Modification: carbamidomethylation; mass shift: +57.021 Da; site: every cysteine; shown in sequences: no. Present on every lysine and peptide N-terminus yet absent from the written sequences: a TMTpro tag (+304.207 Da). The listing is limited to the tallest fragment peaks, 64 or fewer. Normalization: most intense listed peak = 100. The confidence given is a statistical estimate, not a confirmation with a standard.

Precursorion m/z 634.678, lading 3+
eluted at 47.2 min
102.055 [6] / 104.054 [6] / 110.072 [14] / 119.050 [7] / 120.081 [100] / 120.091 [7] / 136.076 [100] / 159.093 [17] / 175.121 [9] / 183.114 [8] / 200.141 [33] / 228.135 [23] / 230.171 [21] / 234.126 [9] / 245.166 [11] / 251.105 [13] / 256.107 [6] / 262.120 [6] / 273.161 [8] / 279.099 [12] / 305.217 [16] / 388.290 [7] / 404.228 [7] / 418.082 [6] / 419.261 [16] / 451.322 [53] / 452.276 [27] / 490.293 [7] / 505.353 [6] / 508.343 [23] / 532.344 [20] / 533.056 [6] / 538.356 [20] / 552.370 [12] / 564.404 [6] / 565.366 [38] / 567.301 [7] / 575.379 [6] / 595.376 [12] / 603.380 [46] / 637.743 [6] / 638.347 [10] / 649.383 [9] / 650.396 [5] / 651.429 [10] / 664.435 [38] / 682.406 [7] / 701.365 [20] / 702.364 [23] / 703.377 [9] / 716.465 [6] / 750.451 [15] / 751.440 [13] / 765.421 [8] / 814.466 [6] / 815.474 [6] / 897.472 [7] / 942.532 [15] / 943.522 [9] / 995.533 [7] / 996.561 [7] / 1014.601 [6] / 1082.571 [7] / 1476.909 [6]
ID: FLVYDYDSSGK
Assignment confidence: high
Modifications: only the fixed ones; Share of listed intensity explained: 45%; Bonds covered: 8 of 10; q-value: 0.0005; Protein match: Copine-6 (Cpne6, Q9Z140); Position in protein: 225-235; Order not fixed by the main ion series: Y4-D5, Y6-D7
Ions assigned:
102.055 [6] none / 104.054 [6] none / 110.072 [14] none / 119.050 [7] none / 120.081 [100] Imm-F / 120.091 [7] none / 136.076 [100] Imm-Y / 159.093 [17] none / 175.121 [9] none / 183.114 [8] none / 200.141 [33] none / 228.135 [23] none / 230.171 [21] none / 234.126 [9] none / 245.166 [11] none / 251.105 [13] int YD-28 / 256.107 [6] none / 262.120 [6] none / 273.161 [8] none / 279.099 [12] int YD / 305.217 [16] intact tag / 388.290 [7] none / 404.228 [7] none / 418.082 [6] none / 419.261 [16] none / 451.322 [53] y1 / 452.276 [27] b1 / 490.293 [7] none / 505.353 [6] none / 508.343 [23] y2 / 532.344 [20] none / 533.056 [6] none / 538.356 [20] none / 552.370 [12] none / 564.404 [6] none / 565.366 [38] b2 / 567.301 [7] none / 575.379 [6] none / 595.376 [12] y3 / 603.380 [46] none / 637.743 [6] none / 638.347 [10] none / 649.383 [9] none / 650.396 [5] none / 651.429 [10] none / 664.435 [38] b3 / 682.406 [7] y4 / 701.365 [20] none / 702.364 [23] none / 703.377 [9] none / 716.465 [6] none / 750.451 [15] none / 751.440 [13] none / 765.421 [8] none / 814.466 [6] none / 815.474 [6] none / 897.472 [7] none / 942.532 [15] b5 / 943.522 [9] none / 995.533 [7] none / 996.561 [7] none / 1014.601 [6] none / 1082.571 [7] none / 1476.909 [6] none

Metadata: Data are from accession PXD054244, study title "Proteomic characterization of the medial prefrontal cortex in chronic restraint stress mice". The specimen is from Mus musculus. Sample details: material: medial prefrontal cortex. Proteolysis was carried out with trypsin. Analysis was carried out on Orbitrap Fusion Lumos.